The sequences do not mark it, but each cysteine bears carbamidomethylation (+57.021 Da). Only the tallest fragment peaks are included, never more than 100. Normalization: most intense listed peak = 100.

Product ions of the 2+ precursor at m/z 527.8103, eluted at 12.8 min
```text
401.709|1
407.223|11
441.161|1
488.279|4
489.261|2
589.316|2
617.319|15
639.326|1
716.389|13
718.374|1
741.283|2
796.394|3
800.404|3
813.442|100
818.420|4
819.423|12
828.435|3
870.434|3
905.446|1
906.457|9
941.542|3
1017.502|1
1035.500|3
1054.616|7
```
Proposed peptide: LKPVEAELR (prob. 0.99)
Elemental formula: C47H83N13O14; Theoretical neutral mass: 1053.6182 Da; Error: -11.6 ppm; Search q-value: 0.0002; Protein: GOLD domain-containing protein (PDIGIT_LOCUS3285, A0A9W4XRM8); Position in protein: 146-154; Measured neutral mass: 1053.606 Da; Residues whose order the peaks leave open: A6-R9
Fragment matches: y7 at 813.44; y5 at 617.32; y6 at 716.39; y7++ at 407.22; prec at 1054.62; y4 at 488.28; y8 at 941.54; internal-PVEAEL at 639.33

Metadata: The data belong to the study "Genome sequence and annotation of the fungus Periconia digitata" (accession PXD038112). Material from Periconia digitata was analysed. Conditions of this sample: strain: Y3 (CNCM I-4278); material: mycelium. Digest: trypsin. Spectra from timsTOF Pro.